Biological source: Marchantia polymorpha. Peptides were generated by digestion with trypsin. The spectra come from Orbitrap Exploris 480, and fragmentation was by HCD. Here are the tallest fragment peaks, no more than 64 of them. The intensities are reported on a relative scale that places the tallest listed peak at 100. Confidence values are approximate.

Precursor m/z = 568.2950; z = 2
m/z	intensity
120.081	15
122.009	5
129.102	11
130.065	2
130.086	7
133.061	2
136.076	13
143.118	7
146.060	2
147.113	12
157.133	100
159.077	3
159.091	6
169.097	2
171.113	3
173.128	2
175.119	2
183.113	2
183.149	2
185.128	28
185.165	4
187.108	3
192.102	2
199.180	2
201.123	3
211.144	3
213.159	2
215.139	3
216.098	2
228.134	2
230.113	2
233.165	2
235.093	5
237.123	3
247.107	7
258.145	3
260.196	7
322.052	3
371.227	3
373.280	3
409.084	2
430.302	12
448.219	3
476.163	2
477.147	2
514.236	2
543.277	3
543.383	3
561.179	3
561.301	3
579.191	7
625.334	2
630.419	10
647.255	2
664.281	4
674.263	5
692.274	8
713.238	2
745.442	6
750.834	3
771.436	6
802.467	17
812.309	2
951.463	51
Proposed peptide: ALC(+45.99)GDSLGLIK
Chance of being right: 99%
Alternative assignments: none in contention
Mods: methylthio (MMTS) blocking on C3; Formula: C48H86N12O15S2; Calculated mass: 1134.5777 Da; Matched intensity: 65%; Protein match: WD repeat-containing protein 74 (AXG93_1842s1160, A0A176WGD3)
Fragment matches:
120.081	15	unassigned
122.009	5	unassigned
129.102	11	y1-18
130.065	2	unassigned
130.086	7	y1-17
133.061	2	unassigned
136.076	13	unassigned
143.118	7	internal-LG-28
146.060	2	unassigned
147.113	12	y1
157.133	100	a2
159.077	3	unassigned
159.091	6	unassigned
169.097	2	unassigned
171.113	3	internal-LG
173.128	2	internal-SL-28
175.119	2	unassigned
183.113	2	internal-SL-18
183.149	2	unassigned
185.128	28	b2
185.165	4	unassigned
187.108	3	unassigned
192.102	2	unassigned
199.180	2	unassigned
201.123	3	internal-SL
211.144	3	unassigned
213.159	2	unassigned
215.139	3	unassigned
216.098	2	unassigned
228.134	2	unassigned
230.113	2	unassigned
233.165	2	unassigned
235.093	5	unassigned
237.123	3	unassigned
247.107	7	unassigned
258.145	3	internal-SLG
260.196	7	y2
322.052	3	internal-C(+45.99)GD
371.227	3	internal-SLGL
373.280	3	y3
409.084	2	internal-C(+45.99)GDS
430.302	12	y4
448.219	3	unassigned
476.163	2	unassigned
477.147	2	unassigned
514.236	2	unassigned
543.277	3	unassigned
543.383	3	y5
561.179	3	unassigned
561.301	3	unassigned
579.191	7	unassigned
625.334	2	unassigned
630.419	10	y6
647.255	2	unassigned
664.281	4	unassigned
674.263	5	unassigned
692.274	8	unassigned
713.238	2	unassigned
745.442	6	y7
750.834	3	unassigned
771.436	6	unassigned
802.467	17	y8
812.309	2	unassigned
951.463	51	y9